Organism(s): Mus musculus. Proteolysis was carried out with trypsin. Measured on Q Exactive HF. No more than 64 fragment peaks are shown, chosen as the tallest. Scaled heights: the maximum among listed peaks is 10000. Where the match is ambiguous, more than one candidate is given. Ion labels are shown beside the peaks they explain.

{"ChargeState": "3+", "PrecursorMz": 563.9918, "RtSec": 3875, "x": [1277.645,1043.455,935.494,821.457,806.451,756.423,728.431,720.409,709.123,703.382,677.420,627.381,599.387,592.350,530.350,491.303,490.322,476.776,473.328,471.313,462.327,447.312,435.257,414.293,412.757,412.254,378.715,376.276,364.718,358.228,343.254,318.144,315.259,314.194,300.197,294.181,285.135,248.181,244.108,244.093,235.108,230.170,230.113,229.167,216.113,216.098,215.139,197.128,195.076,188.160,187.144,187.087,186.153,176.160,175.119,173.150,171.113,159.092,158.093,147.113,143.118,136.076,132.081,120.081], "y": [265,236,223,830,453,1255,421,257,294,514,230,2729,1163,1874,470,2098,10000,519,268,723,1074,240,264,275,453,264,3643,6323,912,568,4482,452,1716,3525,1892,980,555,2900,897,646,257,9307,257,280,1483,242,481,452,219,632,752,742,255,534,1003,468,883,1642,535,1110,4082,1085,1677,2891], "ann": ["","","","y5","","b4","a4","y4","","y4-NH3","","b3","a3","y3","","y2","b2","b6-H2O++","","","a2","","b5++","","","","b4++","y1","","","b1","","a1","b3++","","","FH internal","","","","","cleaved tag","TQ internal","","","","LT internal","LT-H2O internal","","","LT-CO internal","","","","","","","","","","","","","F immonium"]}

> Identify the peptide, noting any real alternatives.
1. [+229.1629]-IFHELTQTDK[+229.1629] | 99%

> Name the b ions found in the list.
b1, b2, b3, b4 and b5.

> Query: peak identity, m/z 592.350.
The peak at m/z 592.350 is y3: the last 3 residues (TDK), charge 1+.

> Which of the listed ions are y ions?
y1, y2, y3, y4 and y5.

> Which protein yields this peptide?
C-1-tetrahydrofolate synthase, cytoplasmic (Mthfd1, Q922D8), residues 464 to 473.